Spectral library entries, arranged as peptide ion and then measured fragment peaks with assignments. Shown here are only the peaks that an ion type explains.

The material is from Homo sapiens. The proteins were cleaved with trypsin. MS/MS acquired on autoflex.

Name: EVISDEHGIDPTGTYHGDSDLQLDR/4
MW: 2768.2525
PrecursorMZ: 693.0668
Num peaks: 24
290.142 9 y2
324.195 14 b3-H2O
440.208 14 y11^3+
531.288 11 y4
558.924 10 y15^3+
578.275 20 y10^2+
659.797 13 y11^2+
699.654 9 y19^3+
699.989 17 y19^3+ 13C
710.323 17 y12^2+
738.842 9 y13^2+
789.359 23 y14^2+
810.024 100 y22^3+
828.429 85 y7-H2O
837.884 44 y15^2+
846.436 8 y7
847.721 66 y23^3+
867.379 9 b8
895.397 16 y16^2+
895.905 27 b17-H2O^2+
961.463 14 y8
980.452 25 b9
1018.476 39 y9
1077.489 19 b10-H2O
Match probability: 99%

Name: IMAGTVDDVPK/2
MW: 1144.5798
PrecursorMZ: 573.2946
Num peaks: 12
217.136 10 a2
244.163 10 y2
245.130 44 b2
329.178 11 int. AGTV
378.193 16 y7-H2O^2+
431.171 8 int. TVDD
672.354 43 y6
830.418 66 y8
883.443 11 y9-H2O
884.418 7 b9-H2O
901.457 100 y9
1032.495 14 y10
Match probability: 99%

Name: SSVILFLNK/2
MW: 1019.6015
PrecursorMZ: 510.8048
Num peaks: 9
261.158 14 y2
374.237 30 y3
387.226 6 b4
521.308 45 y4
617.364 5 y5-NH3
634.391 84 y5
747.476 100 y6
846.546 21 y7
933.590 5 y8
Match probability: 99%